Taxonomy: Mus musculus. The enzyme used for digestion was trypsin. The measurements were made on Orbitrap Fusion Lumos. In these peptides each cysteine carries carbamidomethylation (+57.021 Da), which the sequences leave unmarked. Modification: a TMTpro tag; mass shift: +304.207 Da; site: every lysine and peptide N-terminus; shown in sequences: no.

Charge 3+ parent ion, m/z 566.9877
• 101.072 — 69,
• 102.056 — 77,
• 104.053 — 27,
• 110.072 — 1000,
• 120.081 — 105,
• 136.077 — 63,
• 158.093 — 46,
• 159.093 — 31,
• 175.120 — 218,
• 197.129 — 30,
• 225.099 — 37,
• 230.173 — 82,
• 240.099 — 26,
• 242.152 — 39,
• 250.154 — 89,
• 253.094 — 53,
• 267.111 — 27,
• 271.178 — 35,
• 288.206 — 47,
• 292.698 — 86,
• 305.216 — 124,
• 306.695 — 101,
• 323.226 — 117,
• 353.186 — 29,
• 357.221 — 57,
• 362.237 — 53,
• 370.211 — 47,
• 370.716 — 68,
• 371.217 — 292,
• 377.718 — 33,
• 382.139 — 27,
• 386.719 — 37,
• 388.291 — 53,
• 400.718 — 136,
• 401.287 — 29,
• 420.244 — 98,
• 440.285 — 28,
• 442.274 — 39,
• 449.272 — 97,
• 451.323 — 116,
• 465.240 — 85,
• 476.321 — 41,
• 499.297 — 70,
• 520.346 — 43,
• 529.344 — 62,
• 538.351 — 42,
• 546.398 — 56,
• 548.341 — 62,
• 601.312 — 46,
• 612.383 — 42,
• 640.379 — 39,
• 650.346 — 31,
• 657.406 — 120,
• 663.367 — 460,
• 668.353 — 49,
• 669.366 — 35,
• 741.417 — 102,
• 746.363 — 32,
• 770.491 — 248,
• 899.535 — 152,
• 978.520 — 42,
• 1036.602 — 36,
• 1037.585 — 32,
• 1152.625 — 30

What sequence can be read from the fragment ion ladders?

The 3+ precursor at m/z 566.9877 corresponds to a neutral mass of 1697.941 Da.

y series, read from the C-terminus, beginning at water plus a proton (19.018):
y1 175.120: +156.102 = R
y2 288.206: +113.086 = L/I
y3 401.287: +113.081 = L/I
y4 529.344: +128.057 = Q
y5 657.406: +128.062 = Q
y6 770.491: +113.085 = L/I
y7 899.535: +129.044 = E
y8 1036.602: +137.067 = H
Spacing between the final y ion and MH+: 662.35 = residues not identified by this step

b series | from N-terminus | start H+ (1.007):
b1 362.237: +361.230 = G with the terminal +304.21
b2 449.272: +87.035 = S
b3 548.341: +99.069 = V
b4 663.367: +115.026 = D

Peptide match GSVDHELQQIIR; calc. mass 1697.939 Da. Caveat: nothing in these steps tells L from I.

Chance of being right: 99%
Fragment assignments:
101.072,imm(Q)
102.056,imm(E)
110.072,imm(H)
158.093,y1-NH3
175.120,y1
225.099,int. DH-CO
242.152,int. LQ
253.094,int. DH
267.111,int. HE
271.178,y2-NH3
288.206,y2
305.216,tag ion
362.237,b1
370.211,int. LQQ
382.139,int. DHE
400.718,b5(2+)
401.287,y3
449.272,b2
465.240,b6(2+)
520.346,a3
529.344,y4
548.341,b3
640.379,y5-NH3
657.406,y5
663.367,b4
669.366,y11(2+)
770.491,y6
899.535,y7
1036.602,y8